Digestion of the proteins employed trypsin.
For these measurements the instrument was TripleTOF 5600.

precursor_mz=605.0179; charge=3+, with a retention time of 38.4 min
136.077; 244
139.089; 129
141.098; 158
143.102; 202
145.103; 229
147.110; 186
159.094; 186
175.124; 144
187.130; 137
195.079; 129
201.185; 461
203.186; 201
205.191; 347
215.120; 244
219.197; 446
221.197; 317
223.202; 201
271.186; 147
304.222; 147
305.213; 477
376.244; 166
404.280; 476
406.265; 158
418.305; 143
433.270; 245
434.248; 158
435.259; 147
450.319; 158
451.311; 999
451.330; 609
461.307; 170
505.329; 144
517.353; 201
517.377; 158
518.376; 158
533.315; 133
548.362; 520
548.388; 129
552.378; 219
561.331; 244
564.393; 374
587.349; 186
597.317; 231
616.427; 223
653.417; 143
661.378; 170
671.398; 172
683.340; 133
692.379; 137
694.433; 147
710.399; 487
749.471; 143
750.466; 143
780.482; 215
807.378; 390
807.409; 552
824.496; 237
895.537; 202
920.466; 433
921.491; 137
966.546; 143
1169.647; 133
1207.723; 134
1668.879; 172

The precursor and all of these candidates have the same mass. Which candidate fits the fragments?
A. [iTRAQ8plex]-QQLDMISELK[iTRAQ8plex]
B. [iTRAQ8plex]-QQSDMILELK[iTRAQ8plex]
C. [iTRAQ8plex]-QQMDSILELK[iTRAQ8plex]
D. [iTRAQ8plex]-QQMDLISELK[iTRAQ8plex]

Option D. How many b and y ions does each candidate match? 6 for A, 4 for B, 6 for C and 8 for D.

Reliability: 0.99
Identified fragments:
  451.311 y1
  564.393 y2
  780.482 y4
  433.270 b1
  561.331 b2
  692.379 b3
  807.409 b4
  920.466 b5
  305.213 whole tag